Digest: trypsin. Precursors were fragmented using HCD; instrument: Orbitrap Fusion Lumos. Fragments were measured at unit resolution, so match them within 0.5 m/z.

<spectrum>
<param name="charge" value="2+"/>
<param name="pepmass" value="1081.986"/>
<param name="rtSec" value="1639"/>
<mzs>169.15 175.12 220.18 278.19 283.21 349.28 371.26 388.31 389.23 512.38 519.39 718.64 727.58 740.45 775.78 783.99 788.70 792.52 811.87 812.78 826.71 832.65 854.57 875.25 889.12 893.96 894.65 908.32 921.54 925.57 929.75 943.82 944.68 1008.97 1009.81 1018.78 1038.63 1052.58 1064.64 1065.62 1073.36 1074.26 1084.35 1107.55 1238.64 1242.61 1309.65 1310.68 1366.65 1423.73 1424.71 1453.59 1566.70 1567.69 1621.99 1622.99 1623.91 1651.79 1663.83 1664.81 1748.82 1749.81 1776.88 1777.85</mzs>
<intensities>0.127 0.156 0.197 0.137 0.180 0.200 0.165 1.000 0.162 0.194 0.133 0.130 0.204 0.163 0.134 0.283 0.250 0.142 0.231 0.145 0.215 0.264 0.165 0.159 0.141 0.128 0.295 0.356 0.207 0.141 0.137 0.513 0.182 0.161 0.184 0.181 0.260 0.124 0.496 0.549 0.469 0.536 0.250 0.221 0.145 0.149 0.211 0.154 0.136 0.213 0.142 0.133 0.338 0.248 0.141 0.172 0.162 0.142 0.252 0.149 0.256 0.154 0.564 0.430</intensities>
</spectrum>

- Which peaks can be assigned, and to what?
  y2 +MK 278.19
y3 +A 349.28
y4 +Y 512.38
y6 +PM 740.45
y8 +GG 854.57
y9 +A 925.57
y12 +GEM 1242.61
b6 792.52
b7 +E 921.54
b9 +GE 1107.55
b10 +M 1238.64
b11 +A 1309.65
b12 +G 1366.65
b13 +G 1423.73
b15 +PM 1651.79
b15++ 826.71
b17++ +YA 943.82
b18++ +M 1008.97
p-H2O++ 1073.36
b11 isotope 1310.68
b13 isotope 1424.71

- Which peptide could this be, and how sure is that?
  YRETNKEGEMAGGPMYAMK
ID confidence: near certain, 99%
Competing matches: -